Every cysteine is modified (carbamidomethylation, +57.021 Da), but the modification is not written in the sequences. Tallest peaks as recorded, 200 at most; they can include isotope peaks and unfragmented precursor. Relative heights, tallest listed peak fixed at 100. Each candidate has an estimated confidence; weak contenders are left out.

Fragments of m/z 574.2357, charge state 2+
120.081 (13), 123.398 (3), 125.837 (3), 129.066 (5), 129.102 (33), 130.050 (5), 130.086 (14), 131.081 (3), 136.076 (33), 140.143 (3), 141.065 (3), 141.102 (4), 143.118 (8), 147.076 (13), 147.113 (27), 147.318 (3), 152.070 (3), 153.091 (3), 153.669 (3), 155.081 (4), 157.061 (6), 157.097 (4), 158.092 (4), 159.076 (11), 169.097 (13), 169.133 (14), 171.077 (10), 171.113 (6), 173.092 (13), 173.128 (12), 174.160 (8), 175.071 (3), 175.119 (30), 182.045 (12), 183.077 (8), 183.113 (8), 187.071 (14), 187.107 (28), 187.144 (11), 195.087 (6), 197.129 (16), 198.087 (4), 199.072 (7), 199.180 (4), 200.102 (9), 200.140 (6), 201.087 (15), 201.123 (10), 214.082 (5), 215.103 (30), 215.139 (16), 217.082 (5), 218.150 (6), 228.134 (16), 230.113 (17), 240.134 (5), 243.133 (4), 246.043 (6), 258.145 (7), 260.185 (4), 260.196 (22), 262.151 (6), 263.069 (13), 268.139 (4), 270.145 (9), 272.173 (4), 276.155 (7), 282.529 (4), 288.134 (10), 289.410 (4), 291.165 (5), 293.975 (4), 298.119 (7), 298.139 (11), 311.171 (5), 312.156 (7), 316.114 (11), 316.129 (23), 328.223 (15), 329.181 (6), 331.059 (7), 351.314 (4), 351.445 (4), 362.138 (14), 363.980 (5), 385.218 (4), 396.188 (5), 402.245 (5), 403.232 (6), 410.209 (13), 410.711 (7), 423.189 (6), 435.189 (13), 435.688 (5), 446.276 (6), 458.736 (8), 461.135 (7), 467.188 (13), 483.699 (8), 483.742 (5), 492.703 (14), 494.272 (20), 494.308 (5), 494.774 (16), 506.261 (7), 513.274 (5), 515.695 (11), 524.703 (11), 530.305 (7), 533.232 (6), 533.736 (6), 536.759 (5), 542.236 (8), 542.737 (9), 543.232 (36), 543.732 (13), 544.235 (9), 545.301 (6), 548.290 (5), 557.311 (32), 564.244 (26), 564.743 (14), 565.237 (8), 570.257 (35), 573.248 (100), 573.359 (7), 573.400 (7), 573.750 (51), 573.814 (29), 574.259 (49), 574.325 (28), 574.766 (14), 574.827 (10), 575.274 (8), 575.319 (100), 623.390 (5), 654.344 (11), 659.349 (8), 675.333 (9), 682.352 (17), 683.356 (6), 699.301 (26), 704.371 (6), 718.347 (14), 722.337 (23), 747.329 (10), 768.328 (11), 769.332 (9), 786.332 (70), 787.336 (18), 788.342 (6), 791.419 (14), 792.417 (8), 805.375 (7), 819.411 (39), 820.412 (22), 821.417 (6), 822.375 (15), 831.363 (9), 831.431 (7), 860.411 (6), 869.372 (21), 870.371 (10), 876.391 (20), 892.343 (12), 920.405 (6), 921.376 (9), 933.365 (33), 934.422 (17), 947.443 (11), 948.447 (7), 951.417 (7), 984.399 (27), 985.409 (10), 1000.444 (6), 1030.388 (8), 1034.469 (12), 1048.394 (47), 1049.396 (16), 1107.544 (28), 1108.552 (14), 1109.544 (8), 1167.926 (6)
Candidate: VDM[+15.9949]SEFM[+15.9949]EK (high)
Calculated monoisotopic mass: 1146.4573 Da | Precursor error: -0.4 ppm | Backbone bonds with an ion: 8 of 8
Matched peaks:
147.113: y1
276.155: y2
423.189: y3
570.257: y4
699.301: y5
786.332: y6
933.365: y7
467.188: y7^2
1048.394: y8
524.703: y8^2
215.103: b2
362.138: b3
129.102: y1-18
130.086: y1-17
258.145: y2-18
506.261: y4-64
722.337: y6-64
768.328: y6-18
869.372: y7-64
435.189: y7-64^2
984.399: y8-64
1030.388: y8-18
492.703: y8-64^2
515.695: y8-18^2
298.139: b3-64
187.107: a2
542.236: precursor-64^2
120.081: immonium F
435.688: y7-64^2 13C
542.737: precursor-64^2 13C
769.332: y6-18 13C
787.336: y6 13C
788.342: y6 13C2
870.371: y7-64 13C
985.409: y8-64 13C
1049.396: y8 13C

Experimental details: Digestion enzyme: trypsin. Instrument for these spectra: Q Exactive.